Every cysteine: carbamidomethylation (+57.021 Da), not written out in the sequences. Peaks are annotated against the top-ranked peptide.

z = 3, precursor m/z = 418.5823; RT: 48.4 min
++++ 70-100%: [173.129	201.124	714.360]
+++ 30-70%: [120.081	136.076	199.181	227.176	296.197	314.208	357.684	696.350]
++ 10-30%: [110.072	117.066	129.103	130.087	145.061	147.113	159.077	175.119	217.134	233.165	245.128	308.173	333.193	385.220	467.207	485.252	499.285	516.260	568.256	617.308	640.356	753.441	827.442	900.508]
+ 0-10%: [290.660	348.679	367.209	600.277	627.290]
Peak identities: y1 at 147.113 | y3 at 385.220 | y4 at 516.260 | y5 at 617.308 | y6 at 714.360 | y6++ at 357.684 | y7 at 827.442 | b2 at 201.124 | b3 at 314.208 | y1-H2O at 129.103 | y1-NH3 at 130.087 | y3-H2O at 367.209 | y5-NH3 at 600.277 | y6-H2O at 696.350 | y6-H2O++ at 348.679 | b3-H2O at 296.197 | a2 at 173.129 | internal-LL-CO at 199.181 | internal-LL at 227.176 | internal-PTMH at 467.207 | internal-PTMHT at 568.256 | immonium H at 110.072
ID: LSLLLPTMHTK
Confidence: 0.99
Elemental formula: C57H100N14O15S | Theoretical neutral mass: 1252.7213 Da | Explained intensity: 68% | Cleavages seen: 8 of 10 | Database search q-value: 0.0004 | Protein: Metalloendopeptidase (LOC116304586, A0A6P8IVQ7) | Order not fixed by the main ion series: L1-S2, H9-T10

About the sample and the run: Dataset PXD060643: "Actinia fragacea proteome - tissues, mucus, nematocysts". Species sampled: Actinia fragacea. Recorded for this sample: extract: SDT buffer protein extract, trypsin digest. The proteins were cleaved with trypsin. Measured on Q Exactive HF (HCD).